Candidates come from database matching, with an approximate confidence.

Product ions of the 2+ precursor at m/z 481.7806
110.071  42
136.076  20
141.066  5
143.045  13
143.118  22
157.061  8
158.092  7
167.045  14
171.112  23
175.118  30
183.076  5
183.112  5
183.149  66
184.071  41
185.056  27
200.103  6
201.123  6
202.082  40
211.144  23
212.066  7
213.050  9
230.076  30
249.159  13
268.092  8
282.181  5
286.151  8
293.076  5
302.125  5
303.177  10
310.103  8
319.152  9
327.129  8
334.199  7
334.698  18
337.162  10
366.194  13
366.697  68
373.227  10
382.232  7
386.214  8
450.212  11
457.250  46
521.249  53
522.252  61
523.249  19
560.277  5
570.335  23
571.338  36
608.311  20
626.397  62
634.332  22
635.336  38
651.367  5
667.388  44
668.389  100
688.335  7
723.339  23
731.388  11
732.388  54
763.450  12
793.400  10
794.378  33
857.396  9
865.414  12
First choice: AQHPLLQR - 90%
PTMs: none
Theoretical neutral mass: 961.5457 Da
Error: +0.9 ppm
Backbone bonds with an ion: 4 of 7
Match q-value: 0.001
Specificity: one end was not made by the enzyme
Stretches of unproven order: A1-Q2, P4-L6
Interpreted peaks: {"y1": 175.118, "y2": 303.177, "y5": 626.397, "y6": 763.450, "y6(2+)": 382.232, "b2": 200.103, "b3": 337.162, "y1-NH3": 158.092, "y2-NH3": 286.151, "b2-NH3": 183.076, "b3-H2O": 319.152, "b7-NH3(2+)": 386.214, "immonium H": 110.071}

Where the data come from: Enzymatic digestion was performed using trypsin. Acquired on Q Exactive with HCD.